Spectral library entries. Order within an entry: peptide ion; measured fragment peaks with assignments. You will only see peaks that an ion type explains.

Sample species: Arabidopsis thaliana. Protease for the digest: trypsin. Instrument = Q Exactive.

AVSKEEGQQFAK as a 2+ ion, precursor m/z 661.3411
101.072 (71) <imm Q>
120.081 (217) <imm F>
129.102 (999) <y1-H2O>
130.087 (157) <y1-NH3>
143.118 (651) <a2>
147.113 (237) <y1>
171.113 (270) <b2>
186.087 (29) <internal GQ>
198.124 (43) <internal SK-H2O>
200.139 (11) <y2-H2O>
216.134 (391) <internal SK>
218.150 (156) <y2>
258.144 (12) <b3>
345.175 (11) <internal SKE>
365.219 (103) <y3>
476.251 (25) <y4-NH3>
493.274 (26) <y4>
515.283 (24) <b5>
532.775 (30) <y9^2>
576.288 (107) <y10^2>
678.358 (169) <y6>
807.401 (148) <y7>
918.433 (68) <y8-H2O>
936.440 (309) <y8>
1064.525 (13) <y9>
1151.574 (138) <y10>
How sure: 0.99

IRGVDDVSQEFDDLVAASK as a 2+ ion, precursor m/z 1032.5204
147.113 (526) <y1>
234.146 (619) <y2>
305.181 (299) <y3>
376.220 (610) <y4>
475.288 (158) <y5>
541.312 (296) <b5>
656.339 (664) <b6>
738.836 (278) <b13^2>
755.410 (368) <b7>
970.506 (174) <b9>
1099.542 (401) <b10>
1361.629 (121) <b12>
1476.665 (901) <b13>
1477.663 (999) <b13 isotope>
1589.744 (206) <b14>
1590.756 (235) <b14 isotope>
1688.820 (106) <b15>
How sure: 0.99

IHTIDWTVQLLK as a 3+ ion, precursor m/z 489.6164
110.072 (459) <imm H>
129.102 (682) <y1-H2O>
130.086 (360) <y1-NH3>
147.113 (530) <y1>
159.092 (999) <imm W>
173.128 (215) <internal TV-CO>
187.144 (157) <y3^2>
201.124 (54) <internal TV>
214.155 (79) <internal QL-CO>
223.155 (84) <a2>
224.140 (47) <b4-H2O^2>
228.134 (403) <internal VQ>
239.113 (168) <internal HT>
242.149 (85) <internal QL>
251.150 (789) <b2>
260.196 (348) <y2>
329.183 (154) <internal TVQ>
334.186 (146) <b3-H2O>
341.218 (196) <internal VQL>
352.198 (276) <b3>
355.236 (52) <internal QLL>
373.281 (182) <y3>
447.271 (45) <b4-H2O>
467.222 (102) <internal HTID>
483.330 (101) <y4-H2O>
484.315 (237) <y4-NH3>
501.339 (247) <y4>
562.300 (81) <b5-H2O>
580.307 (226) <b5>
600.406 (344) <y5>
701.455 (148) <y6>
849.425 (24) <b7-H2O>
How sure: 0.99